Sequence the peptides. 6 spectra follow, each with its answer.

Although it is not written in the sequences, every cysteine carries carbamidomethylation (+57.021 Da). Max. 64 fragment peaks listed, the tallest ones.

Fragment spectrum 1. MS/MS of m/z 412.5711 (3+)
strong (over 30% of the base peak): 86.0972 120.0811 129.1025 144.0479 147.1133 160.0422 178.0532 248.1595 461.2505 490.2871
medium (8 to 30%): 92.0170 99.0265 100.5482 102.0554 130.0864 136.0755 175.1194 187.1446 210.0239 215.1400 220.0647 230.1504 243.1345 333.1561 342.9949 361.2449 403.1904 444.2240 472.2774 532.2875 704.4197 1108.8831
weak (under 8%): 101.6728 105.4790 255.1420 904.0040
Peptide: KANFATLELTK
Reliability: 99%
Competing matches: none
Assigned peaks:
- y1, 147.11
- y2, 248.16
- y3, 361.24
- y4, 490.29
- y6, 704.42
- b4, 461.25
- b5, 532.29
- y1-H2O, 129.10
- y1-NH3, 130.09
- y2-H2O, 230.15
- y4-H2O, 472.28
- b4-NH3, 444.22
- internal TL-CO, 187.14
- internal TL, 215.14
- internal LE, 243.13
- internal ANF, 333.16
- Imm-L/I, 86.10
- Imm-E, 102.06
- Imm-F, 120.08

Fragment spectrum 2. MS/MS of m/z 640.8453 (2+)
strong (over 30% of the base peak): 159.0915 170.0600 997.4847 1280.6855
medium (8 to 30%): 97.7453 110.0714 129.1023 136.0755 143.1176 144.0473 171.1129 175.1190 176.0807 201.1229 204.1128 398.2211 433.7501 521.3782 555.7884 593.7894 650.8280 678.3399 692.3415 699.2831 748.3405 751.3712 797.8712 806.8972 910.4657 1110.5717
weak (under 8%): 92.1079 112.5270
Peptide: GLLSDSYLKER
Reliability: 99%
Competing matches: none
Assigned peaks:
- y1, 175.12
- y6^2, 398.22
- y7, 910.47
- y8, 997.48
- y9, 1110.57
- y9^2, 555.79
- b2, 171.11
- a2, 143.12
- parent, 1280.69
- Imm-Y, 136.08

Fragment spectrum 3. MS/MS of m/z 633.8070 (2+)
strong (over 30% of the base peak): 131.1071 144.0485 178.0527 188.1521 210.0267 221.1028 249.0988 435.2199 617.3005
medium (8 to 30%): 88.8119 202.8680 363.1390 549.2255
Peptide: (-17.03)-QHNQDLINSSK
Reliability: 90%
Competing matches: none
Assigned peaks:
- y4, 435.22
- b2, 249.10
- b3, 363.14
- a2, 221.10

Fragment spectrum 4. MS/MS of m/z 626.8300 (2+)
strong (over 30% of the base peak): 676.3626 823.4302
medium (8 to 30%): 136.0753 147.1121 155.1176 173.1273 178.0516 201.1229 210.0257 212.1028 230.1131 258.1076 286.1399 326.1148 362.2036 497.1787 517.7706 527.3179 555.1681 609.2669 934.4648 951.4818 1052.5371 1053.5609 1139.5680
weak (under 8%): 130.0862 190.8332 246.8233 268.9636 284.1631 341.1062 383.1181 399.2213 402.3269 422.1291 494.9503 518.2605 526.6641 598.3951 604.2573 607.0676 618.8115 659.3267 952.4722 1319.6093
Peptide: ISTQFSNLNTK
Reliability: 99%
Competing matches: none
Assigned peaks:
- y1, 147.11
- y3, 362.20
- y6, 676.36
- y7, 823.43
- y8, 951.48
- y9, 1052.54
- y10, 1139.57
- b2, 201.12
- y1-NH3, 130.09
- y8-NH3, 934.46
- y9-H2O^2, 517.77
- y9-NH3^2, 518.26
- b3-H2O, 284.16
- a2, 173.13
- internal TQ-H2O, 212.10
- internal TQ, 230.11

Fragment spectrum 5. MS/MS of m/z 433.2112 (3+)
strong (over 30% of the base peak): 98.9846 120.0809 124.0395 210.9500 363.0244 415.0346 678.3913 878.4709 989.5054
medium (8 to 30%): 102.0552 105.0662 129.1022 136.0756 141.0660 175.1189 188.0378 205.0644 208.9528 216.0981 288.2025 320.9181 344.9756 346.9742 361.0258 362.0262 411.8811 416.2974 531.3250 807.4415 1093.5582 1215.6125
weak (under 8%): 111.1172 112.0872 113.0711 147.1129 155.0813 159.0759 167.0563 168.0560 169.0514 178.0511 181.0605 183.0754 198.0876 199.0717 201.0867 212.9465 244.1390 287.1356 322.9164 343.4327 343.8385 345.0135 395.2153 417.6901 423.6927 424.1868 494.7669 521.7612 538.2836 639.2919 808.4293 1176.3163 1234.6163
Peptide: GM(+15.99)SQAEFDKLR
Reliability: 99%
Competing matches: none
Assigned peaks:
- y1, 175.12
- y2, 288.20
- y3, 416.30
- y4, 531.33
- y5, 678.39
- y6, 807.44
- y7, 878.47
- y9, 1093.56
- b2, 205.06
- y6-H2O^2, 395.22
- y8-NH3, 989.51
- y8-H2O^2, 494.77
- y9-H2O^2, 538.28
- b2-CH4SO, 141.07
- parent-CH4SO^3, 411.88
- internal SQA, 287.14
- Imm-E, 102.06
- Imm-R-NH3, 112.09
- Imm-F, 120.08

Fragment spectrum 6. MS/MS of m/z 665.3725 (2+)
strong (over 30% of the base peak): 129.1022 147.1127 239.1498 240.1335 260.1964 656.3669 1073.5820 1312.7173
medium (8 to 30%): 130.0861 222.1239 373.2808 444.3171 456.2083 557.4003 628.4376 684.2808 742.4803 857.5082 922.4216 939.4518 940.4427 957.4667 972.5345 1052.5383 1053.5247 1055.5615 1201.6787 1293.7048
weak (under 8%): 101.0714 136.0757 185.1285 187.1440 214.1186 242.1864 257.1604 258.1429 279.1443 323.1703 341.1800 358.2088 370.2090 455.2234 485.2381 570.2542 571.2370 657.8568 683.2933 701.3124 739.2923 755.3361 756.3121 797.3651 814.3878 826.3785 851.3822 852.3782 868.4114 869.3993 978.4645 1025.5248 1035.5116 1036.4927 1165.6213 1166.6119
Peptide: QKTDDNALAILK
Reliability: 99%
Competing matches: none
Assigned peaks:
- y1, 147.11
- y2, 260.20
- y3, 373.28
- y4, 444.32
- y5, 557.40
- y6, 628.44
- y7, 742.48
- y8, 857.51
- y9, 972.53
- y10, 1073.58
- y11, 1201.68
- b2, 257.16
- b3, 358.21
- b9, 957.47
- y1-H2O, 129.10
- y1-NH3, 130.09
- y2-H2O, 242.19
- b2-H2O, 239.15
- b2-NH3, 240.13
- b3-NH3, 341.18
- b4-H2O, 455.22
- b4-NH3, 456.21
- b5-H2O, 570.25
- b5-NH3, 571.24
- b7-H2O, 755.34
- b7-NH3, 756.31
- b8-H2O, 868.41
- b8-NH3, 869.40
- b9-H2O, 939.45
- b9-NH3, 940.44
- b10-H2O, 1052.54
- b10-NH3, 1053.52
- b11-H2O, 1165.62
- b11-NH3, 1166.61
- a1, 101.07
- parent-H2O^2, 656.37
- internal AL, 185.13
- internal NALA, 370.21

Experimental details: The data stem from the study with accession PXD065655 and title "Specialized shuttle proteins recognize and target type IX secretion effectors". Sample origin: Flavobacterium johnsoniae. Protein digestion was performed with trypsin. The experiment used Q Exactive Plus as its mass spectrometer. Note that fragments of known charge are reported as if singly charged.